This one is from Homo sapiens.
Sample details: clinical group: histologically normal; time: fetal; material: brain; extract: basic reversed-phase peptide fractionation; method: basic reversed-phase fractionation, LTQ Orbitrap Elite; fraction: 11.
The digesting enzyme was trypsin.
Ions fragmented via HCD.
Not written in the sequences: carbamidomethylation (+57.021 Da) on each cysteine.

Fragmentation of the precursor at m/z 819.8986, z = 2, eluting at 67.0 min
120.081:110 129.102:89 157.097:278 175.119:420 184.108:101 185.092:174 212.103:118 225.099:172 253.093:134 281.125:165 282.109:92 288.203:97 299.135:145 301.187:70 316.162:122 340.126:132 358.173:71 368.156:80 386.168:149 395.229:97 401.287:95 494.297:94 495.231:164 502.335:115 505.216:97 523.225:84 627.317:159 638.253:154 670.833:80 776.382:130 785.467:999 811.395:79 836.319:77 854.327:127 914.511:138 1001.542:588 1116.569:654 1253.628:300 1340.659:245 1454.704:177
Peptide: SPNSHDSEPWTLLR (firm)
PTMs: none
Formula: C71H107N21O24
Share of listed intensity explained: 91%
Cleavages seen: 12 of 13
From protein: Calmodulin-regulated spectrin-associated protein 1 (CAMSAP1, Q5T5Y3)
Position in protein: 722-735
Organism: Homo sapiens
Observed mass: 1637.783 Da
Stretches of unproven order: P9-W10
Interpreted peaks: 785.467 = y6; 1116.569 = y9; 1001.542 = y8; 175.119 = y1; 1253.628 = y10; 157.097 = a2; 1340.659 = y11; 1454.704 = y12; 185.092 = b2; 225.099 = SH internal; 281.125 = b3-H2O; 495.231 = a5; 627.317 = y10++; 638.253 = b6; 386.168 = b4; 299.135 = b3; 914.511 = y7; 253.093 = HD internal; 340.126 = SHD internal; 776.382 = y13++; 854.327 = b8; 212.103 = PN internal; 502.335 = y4; 184.108 = PN-CO internal; 288.203 = y2; 505.216 = b5-H2O; 401.287 = y3; 282.109 = b3-NH3; 523.225 = b5; 670.833 = y11++; 368.156 = b4-H2O; 836.319 = b8-H2O; 358.173 = a4